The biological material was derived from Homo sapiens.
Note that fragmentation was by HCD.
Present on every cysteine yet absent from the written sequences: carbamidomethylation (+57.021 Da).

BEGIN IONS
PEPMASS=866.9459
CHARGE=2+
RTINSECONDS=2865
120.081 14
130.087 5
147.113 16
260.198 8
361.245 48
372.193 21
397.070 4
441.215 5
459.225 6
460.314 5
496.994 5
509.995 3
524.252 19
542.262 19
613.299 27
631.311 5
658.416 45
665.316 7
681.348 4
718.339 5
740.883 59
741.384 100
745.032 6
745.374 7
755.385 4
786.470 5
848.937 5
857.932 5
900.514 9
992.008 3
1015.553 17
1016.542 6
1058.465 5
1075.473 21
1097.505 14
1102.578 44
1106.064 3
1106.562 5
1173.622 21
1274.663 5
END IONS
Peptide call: (pyro)-QIFSTASDNQPTVTIK (confidence 0.99)
Chemical formula: C76H121N19O27
Neutral mass: 1731.877 Da
Peaks accounted for:
- 120.08: immonium F
- 130.09: y1-NH3
- 147.11: y1
- 260.20: y2
- 361.25: y3
- 372.19: b3
- 441.22: b4-H2O
- 459.23: b4
- 460.31: y4
- 542.26: b5-H2O
- 613.30: b6-H2O
- 631.31: b6
- 658.42: y6
- 681.35: y13^2
- 718.34: b7
- 786.47: y7
- 857.93: p-H2O^2
- 900.51: y8
- 1015.55: y9
- 1075.47: b10
- 1102.58: y10
- 1173.62: y11
- 1274.66: y12